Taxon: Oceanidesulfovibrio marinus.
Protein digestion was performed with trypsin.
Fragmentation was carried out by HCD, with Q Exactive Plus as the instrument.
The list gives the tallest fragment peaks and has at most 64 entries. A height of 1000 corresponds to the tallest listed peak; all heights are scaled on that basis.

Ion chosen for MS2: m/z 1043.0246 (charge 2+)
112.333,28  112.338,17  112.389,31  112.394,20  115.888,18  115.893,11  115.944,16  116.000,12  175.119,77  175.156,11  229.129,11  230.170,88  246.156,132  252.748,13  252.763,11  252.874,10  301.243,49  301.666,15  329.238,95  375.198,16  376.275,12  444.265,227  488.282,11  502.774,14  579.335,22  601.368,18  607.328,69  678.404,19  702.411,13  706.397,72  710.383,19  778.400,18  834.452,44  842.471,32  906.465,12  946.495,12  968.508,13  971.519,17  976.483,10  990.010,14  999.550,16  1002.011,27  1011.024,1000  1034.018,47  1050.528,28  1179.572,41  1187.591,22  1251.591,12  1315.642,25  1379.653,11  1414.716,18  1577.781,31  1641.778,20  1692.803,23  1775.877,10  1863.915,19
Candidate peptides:
  (+229.16)-VDYVQSEEGM(+15.99)TLLEAR (99%)
Calculated monoisotopic mass: 2084.0299 Da
Intensity explained: 86%
Bond coverage: 13 of 15
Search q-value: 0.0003
Protein: Molybdate ABC transporter substrate-binding protein (modA, A0A6P1ZHP4)
Protein's organism: Oceanidesulfovibrio marinus
Neutral mass: 2084.035 Da
Ion assignments:
112.333,28[n/a]  112.338,17[n/a]  112.389,31[n/a]  112.394,20[n/a]  115.888,18[n/a]  115.893,11[n/a]  115.944,16[n/a]  116.000,12[n/a]  175.119,77[y1]  175.156,11[n/a]  229.129,11[y2-NH3]  230.170,88[cleaved tag]  246.156,132[y2]  252.748,13[n/a]  252.763,11[n/a]  252.874,10[n/a]  301.243,49[a1]  301.666,15[n/a]  329.238,95[b1]  375.198,16[y3]  376.275,12[n/a]  444.265,227[b2]  488.282,11[y4]  502.774,14[n/a]  579.335,22[a3]  601.368,18[y5]  607.328,69[b3]  678.404,19[a4]  702.411,13[y6]  706.397,72[b4]  710.383,19[n/a]  778.400,18[n/a]  834.452,44[b5]  842.471,32[y8-CH4SO]  906.465,12[y8]  946.495,12[n/a]  968.508,13[n/a]  971.519,17[y9-CH4SO]  976.483,10[n/a]  990.010,14[n/a]  999.550,16[n/a]  1002.011,27[n/a]  1011.024,1000[parent-CH4SO^2]  1034.018,47[parent-H2O^2]  1050.528,28[b7]  1179.572,41[b8]  1187.591,22[y11-CH4SO]  1251.591,12[y11]  1315.642,25[y12-CH4SO]  1379.653,11[y12]  1414.716,18[y13-CH4SO]  1577.781,31[y14-CH4SO]  1641.778,20[y14]  1692.803,23[y15-CH4SO]  1775.877,10[b14-CH4SO]  1863.915,19[n/a]